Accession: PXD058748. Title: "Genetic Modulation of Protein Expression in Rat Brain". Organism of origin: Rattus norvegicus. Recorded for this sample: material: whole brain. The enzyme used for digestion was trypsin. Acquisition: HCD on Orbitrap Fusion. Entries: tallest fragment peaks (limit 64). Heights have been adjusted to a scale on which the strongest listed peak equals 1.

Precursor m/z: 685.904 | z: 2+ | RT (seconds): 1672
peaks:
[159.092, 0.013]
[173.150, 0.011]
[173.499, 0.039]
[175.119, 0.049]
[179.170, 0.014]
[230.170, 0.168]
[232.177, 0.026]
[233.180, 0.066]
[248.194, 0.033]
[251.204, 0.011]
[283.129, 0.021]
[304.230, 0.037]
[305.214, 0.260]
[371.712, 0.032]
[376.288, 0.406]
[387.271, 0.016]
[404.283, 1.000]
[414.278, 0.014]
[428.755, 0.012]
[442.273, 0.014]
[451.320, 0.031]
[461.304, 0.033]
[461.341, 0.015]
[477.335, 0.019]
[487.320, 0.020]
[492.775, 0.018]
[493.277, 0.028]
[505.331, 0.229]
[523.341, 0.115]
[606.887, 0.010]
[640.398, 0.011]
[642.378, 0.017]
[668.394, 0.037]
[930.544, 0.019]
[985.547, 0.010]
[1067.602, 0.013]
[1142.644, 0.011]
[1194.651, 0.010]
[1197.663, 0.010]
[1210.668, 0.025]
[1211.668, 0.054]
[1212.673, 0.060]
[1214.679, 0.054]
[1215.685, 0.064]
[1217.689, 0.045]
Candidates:
- (tmtpro)-HTAQIEIVR, 90%
Molecular formula: C54[13C]7H104N16[15N]2O17
Share of listed intensity explained: 13%
Backbone bonds with an ion: 4 of 8
Observed mass: 1369.793 Da
Peak identities:
ion	m/z
y1	175.119
y3	387.271
b1	442.273
b4²⁺	371.712
b6²⁺	492.775
a1	414.278
whole tag	305.214